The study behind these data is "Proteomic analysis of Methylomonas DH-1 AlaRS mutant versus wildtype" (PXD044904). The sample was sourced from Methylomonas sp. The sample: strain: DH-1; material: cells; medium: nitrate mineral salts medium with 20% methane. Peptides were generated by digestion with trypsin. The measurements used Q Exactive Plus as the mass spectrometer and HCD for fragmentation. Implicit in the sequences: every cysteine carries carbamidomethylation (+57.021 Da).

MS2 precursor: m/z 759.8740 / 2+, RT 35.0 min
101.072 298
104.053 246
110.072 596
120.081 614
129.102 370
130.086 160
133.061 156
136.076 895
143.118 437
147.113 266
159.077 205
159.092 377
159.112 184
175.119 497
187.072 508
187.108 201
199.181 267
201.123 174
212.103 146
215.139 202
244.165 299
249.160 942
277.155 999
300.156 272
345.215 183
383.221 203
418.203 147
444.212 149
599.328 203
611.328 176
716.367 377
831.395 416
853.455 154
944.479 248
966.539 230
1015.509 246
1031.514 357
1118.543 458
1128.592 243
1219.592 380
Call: DALTSSLDNALNER (0.99)
Calculated monoisotopic mass: 1517.7322 Da | Bonds covered: 9 of 13 | Precursor neutral mass: 1517.733 Da | Order not shown by the fragments: D1-A2, N9-L11, N12-E13
Fragment assignments:
159.077: a2
175.119: y1
187.072: b2
300.156: b3
418.203: y3
716.367: y6
831.395: y7
944.479: y8
1031.514: y9
1118.543: y10
1219.592: y11